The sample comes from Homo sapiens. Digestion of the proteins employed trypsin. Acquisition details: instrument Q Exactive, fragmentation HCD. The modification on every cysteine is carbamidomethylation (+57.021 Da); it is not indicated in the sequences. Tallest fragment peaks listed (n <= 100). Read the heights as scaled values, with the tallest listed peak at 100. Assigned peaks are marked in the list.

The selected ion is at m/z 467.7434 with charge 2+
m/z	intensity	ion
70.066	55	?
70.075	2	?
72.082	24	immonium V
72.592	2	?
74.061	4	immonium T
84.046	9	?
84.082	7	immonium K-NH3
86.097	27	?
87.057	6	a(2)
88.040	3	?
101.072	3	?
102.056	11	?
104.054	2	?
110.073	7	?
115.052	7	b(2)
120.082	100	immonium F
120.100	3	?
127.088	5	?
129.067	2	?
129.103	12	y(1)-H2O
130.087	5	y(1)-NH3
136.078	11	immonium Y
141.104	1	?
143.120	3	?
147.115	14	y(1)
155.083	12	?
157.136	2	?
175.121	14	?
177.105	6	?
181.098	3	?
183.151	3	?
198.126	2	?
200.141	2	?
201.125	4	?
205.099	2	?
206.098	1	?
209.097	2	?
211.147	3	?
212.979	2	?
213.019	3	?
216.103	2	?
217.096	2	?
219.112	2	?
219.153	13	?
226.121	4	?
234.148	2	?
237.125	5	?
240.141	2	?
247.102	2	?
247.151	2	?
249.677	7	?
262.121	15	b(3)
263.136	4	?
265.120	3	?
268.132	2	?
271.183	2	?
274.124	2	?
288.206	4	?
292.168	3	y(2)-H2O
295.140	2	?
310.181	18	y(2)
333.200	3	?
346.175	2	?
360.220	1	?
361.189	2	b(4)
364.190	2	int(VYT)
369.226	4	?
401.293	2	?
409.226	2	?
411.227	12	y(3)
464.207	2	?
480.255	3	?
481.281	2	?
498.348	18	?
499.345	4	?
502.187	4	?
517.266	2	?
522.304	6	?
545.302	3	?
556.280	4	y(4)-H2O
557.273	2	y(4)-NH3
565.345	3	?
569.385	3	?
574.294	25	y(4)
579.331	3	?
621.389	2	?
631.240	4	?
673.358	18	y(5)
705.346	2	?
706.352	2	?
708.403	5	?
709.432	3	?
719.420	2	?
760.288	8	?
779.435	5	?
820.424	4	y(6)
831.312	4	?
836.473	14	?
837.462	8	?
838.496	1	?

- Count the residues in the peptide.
  8 residues.

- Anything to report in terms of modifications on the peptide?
  No.

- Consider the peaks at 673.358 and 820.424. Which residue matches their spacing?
  Here the gap is 147.066, a match for phenylalanine (F) with its residue mass of 147.068.

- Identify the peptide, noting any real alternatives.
  - GGFVYTYK (99%)